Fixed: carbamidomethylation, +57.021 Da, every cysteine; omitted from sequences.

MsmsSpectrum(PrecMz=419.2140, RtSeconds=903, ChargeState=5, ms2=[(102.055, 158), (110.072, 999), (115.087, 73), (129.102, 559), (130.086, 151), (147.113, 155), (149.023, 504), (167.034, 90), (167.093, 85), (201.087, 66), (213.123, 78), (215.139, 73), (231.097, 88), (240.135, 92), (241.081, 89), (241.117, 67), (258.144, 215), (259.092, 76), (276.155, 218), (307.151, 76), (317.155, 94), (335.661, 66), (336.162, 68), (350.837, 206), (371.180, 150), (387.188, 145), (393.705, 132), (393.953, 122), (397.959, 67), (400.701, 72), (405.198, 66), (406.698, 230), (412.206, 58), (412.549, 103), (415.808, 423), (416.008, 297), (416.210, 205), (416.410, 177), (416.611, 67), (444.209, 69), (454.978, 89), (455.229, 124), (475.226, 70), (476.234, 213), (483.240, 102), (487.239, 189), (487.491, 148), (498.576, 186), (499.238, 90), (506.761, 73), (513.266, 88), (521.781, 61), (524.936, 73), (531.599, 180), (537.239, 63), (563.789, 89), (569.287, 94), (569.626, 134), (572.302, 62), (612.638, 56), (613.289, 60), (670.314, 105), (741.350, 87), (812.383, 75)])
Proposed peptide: KEELVARSETHAAGHAEEK
How sure: firm, 99%
Mods: none | Precursor error: -0.4 ppm | Explained intensity: 72% | Backbone bonds with an ion: 14 of 18 | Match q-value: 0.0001 | Measured neutral mass: 2091.034 Da
Interpreted peaks:
| m/z | ion |
|---|---|
| 102.06 | imm(E) |
| 110.07 | imm(H) |
| 129.10 | y1-H2O |
| 130.09 | y1-NH3 |
| 147.11 | y1 |
| 201.09 | int AE |
| 231.10 | int ET |
| 240.14 | b2-H2O |
| 241.08 | int EE-H2O |
| 241.12 | b2-NH3 |
| 258.14 | b2 |
| 259.09 | int EE |
| 276.16 | y2 |
| 307.15 | y5++ |
| 317.16 | y9+++ |
| 335.66 | y6++ |
| 350.84 | y10+++ |
| 371.18 | y7++ |
| 387.19 | b3 |
| 405.20 | y3 |
| 406.70 | y8++ |
| 415.81 | parent-NH3^5 |
| 416.01 | parent-NH3^5 13C |
| 416.21 | parent-NH3^5 13C2 |
| 416.41 | parent-NH3^5 13C3 |
| 475.23 | y9++ |
| 476.23 | y4 |
| 483.24 | b4-NH3 |
| 498.58 | y14+++ |
| 513.27 | b9-NH3++ |
| 521.78 | b9++ |
| 531.60 | y15+++ |
| 563.79 | b10-NH3++ |
| 569.29 | y16+++ |
| 569.63 | y16+++ 13C |
| 572.30 | b10++ |
| 613.29 | y5 |
| 670.31 | y6 |
| 741.35 | y7 |
| 812.38 | y8 |

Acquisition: The sample comes from Macaca mulatta. Pharmacoproteomics of rhesus macaque cerebrospinal fluid after a single oral dose of the BACE inhibitor MBI-4 or vehicle, to find in vivo BACE1 substrates. CSF was sampled before dosing and at 12 and 24 h after dosing, with three animals per dose level. The sample: material: cerebrospinal fluid. The peptides result from digestion with trypsin. Data were collected with HCD fragmentation on Q Exactive.